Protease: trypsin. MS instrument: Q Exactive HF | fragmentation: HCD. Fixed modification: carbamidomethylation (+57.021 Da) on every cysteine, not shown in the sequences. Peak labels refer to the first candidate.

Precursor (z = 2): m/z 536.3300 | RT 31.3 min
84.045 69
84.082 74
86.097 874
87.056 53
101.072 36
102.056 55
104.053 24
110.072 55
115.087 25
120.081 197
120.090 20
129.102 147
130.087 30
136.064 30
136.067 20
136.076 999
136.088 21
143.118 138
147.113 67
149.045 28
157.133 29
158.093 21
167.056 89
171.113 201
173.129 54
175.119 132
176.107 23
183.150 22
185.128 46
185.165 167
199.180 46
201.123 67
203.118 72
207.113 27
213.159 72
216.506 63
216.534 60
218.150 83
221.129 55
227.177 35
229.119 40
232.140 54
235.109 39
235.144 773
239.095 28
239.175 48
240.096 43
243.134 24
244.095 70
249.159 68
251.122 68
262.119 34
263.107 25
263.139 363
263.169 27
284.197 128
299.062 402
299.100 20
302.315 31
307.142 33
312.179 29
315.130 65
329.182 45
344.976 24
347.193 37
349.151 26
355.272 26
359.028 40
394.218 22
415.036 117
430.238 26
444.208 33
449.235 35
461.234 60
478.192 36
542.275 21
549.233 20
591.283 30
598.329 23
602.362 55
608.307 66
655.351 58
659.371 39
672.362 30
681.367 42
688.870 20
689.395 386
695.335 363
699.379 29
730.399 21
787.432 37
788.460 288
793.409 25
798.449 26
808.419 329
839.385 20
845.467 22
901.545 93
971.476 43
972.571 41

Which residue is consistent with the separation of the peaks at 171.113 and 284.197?
Here the gap is 113.084, a match for leucine or isoleucine (L/I) with its residue mass of 113.084.

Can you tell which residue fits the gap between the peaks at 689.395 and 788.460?
With a residue mass of 99.068, valine (V) matches the gap of 99.065.

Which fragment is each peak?
175.119 y1 | 602.362 y5 | 689.395 y6 | 788.460 y7 | 901.545 y8 | 171.113 b2 | 284.197 b3 | 158.093 y1-NH3 | 672.362 y6-NH3 | 143.118 a2 | 329.182 internal TNI | 86.097 immonium L/I | 87.056 immonium N

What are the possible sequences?
1. VAIVSTNIVR	0.99
Likely also present: VYISFNEAK/2 at m/z 535.78, with 147.113 y1 | 218.150 y2 | 263.139 b2 | 347.193 y3 | 461.234 y4 | 608.307 y5 | 695.335 y6 | 808.419 y7 | 971.476 y8